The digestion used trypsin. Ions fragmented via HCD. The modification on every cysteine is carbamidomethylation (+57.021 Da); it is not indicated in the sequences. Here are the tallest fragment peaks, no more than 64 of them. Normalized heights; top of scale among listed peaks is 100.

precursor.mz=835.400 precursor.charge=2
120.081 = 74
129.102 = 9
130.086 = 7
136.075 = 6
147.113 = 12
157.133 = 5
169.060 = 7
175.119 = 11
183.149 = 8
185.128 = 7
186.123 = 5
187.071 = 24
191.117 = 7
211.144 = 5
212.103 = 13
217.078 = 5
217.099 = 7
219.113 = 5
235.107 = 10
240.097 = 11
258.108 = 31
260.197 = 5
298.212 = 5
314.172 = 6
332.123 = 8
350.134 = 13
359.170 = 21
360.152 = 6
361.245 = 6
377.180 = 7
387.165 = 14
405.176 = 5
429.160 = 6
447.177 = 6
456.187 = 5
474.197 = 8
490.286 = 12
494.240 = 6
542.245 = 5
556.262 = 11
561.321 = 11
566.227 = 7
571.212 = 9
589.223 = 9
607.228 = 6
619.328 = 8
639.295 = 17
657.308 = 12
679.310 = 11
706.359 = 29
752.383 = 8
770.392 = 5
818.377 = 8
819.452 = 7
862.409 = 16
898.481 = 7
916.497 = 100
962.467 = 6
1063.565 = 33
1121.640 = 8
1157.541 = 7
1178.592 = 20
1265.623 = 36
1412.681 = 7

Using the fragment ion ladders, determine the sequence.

The neutral mass calculated from the precursor m/z 835.400 and charge 2+ is 1668.785 Da.

The y ladder begins at 19.018 (water plus a proton) and is read from the C-terminus:
y1 147.113: +128.095 = K
y2 260.197: +113.084 = L/I
y3 361.245: +101.048 = T
y4 490.286: +129.041 = E
y5 619.328: +129.042 = E
y6 706.359: +87.031 = S
y8 916.497: +210.138 = possibly L/I + P
y9 1063.565: +147.068 = F
y10 1178.592: +115.027 = tentatively D
y11 1265.623: +87.031 = S
y12 1412.681: +147.058 = F
The whole peptide (MH+) lies 257.11 above the last y ion, matching possibly A + W, or E + Q

b series (read from the N-terminus; start 1.007, a proton):
b? 187.071: +186.064 = possibly W, or A + D, or E + G
b? 258.108: +71.037 = A
b? 405.176: +147.068 = F

So far the sequence reads <gap 186.064>AFS<gap 115.027>F<gap 210.138>SEETLK, with masses in place of the unread parts. L stands for leucine or isoleucine, which have the same mass.

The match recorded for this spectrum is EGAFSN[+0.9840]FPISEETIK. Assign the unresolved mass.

186.064 = EG (calculated 186.064)
115.027 = N[+0.9840] (calculated 115.027)
210.138 = PI (calculated 210.137)
The peptide's calculated mass is 1668.788 Da.

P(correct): 99%
Identified fragments: 147.113 [y1], 260.197 [y2], 361.245 [y3], 490.286 [y4], 619.328 [y5], 706.359 [y6], 916.497 [y8], 1063.565 [y9], 1178.592 [y10], 1265.623 [y11], 1412.681 [y12], 187.071 [b2], 258.108 [b3], 405.176 [b4], 129.102 [y1-H2O], 130.086 [y1-NH3], 898.481 [y8-H2O], 169.060 [b2-H2O], 240.097 [b3-H2O], 387.165 [b4-H2O], 474.197 [b5-H2O], 589.223 [b6-H2O], 377.180 [a4], 183.149 [internal PI-CO], 191.117 [internal AF-CO], 211.144 [internal PI], 219.113 [internal AF], 235.107 [internal FS], 332.123 [internal FSN[+0.9840]-H2O], 350.134 [internal FSN[+0.9840]], 360.152 [internal N[+0.9840]FP], 556.262 [internal PISEE], 657.308 [internal PISEET], 120.081 [imm F]